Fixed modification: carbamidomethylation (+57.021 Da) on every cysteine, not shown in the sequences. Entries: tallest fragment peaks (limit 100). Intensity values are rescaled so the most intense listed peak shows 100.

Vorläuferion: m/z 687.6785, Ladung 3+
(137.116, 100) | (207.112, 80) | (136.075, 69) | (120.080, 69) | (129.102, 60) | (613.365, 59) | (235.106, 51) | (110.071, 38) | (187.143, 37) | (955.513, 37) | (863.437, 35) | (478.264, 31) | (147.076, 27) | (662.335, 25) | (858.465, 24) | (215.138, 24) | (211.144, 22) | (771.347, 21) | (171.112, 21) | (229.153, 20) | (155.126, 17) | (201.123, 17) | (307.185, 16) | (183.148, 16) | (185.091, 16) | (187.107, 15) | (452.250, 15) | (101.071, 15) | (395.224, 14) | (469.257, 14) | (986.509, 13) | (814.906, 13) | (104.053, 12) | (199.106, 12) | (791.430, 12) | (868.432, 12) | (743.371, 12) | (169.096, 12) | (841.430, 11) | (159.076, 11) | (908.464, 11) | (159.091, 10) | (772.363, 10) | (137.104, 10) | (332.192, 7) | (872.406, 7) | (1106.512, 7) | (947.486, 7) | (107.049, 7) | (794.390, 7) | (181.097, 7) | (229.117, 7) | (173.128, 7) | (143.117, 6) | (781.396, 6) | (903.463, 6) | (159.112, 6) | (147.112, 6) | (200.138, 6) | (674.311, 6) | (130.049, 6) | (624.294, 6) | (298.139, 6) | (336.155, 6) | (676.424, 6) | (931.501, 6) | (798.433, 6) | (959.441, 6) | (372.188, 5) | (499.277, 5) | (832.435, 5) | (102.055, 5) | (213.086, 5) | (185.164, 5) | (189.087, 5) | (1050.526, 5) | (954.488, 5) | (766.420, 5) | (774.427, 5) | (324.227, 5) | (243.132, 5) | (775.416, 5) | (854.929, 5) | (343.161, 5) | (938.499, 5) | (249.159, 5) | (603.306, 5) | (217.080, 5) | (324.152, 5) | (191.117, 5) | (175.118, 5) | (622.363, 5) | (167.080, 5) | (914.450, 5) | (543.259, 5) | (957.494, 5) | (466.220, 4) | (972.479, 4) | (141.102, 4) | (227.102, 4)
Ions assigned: 147.112: y1 +K; 332.192: y3 +NA; 613.365: y6 +PAL; 307.185: y6++; 858.465: y9 +SGT; 955.513: y10 +P; 478.264: y10++; 814.906: y16++; 863.437: y17++ +P; 235.106: b2 +SF; 336.155: b3 +T; 959.441: b9; 1106.512: b10 +F; 674.311: b13++ +PSG; 129.102: y1-H2O; 200.138: y2-H2O; 201.123: y2-NH3; 841.430: y9-NH3; 938.499: y10-NH3; 469.257: y10-H2O++; 854.929: y17-NH3++; 207.112: a2; 324.152: int PPE; 343.161: int PSGT; 452.250: int PPEK; 624.294: int PPEKDG; 102.055: immonium E; 120.080: immonium F
Hits:
* SFTPPEKDGFPSGTPALNAK - 99%
Modified residues: none | Backbone bonds with an ion: 10 of 19 | Protein: Serine/threonine-protein kinase PAK 2 (PAK2, Q13177) | Protein positions: 141-160 | Organism: Homo sapiens | Observed mass: 2060.014 Da | Residues whose order the peaks leave open: S1-F2, P5-G9, S12-G13, P15-L17, N18-A19

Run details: Organism of origin: Homo sapiens. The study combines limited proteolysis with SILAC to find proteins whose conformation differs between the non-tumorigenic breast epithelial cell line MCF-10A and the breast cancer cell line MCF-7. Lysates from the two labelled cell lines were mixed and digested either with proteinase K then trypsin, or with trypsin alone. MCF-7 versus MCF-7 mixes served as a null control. Sample conditions: material: cell lysate; method: SILAC, Q Exactive; silac pair: MCF-10A vs MCF-7. The technique used to fragment the peptides was HCD.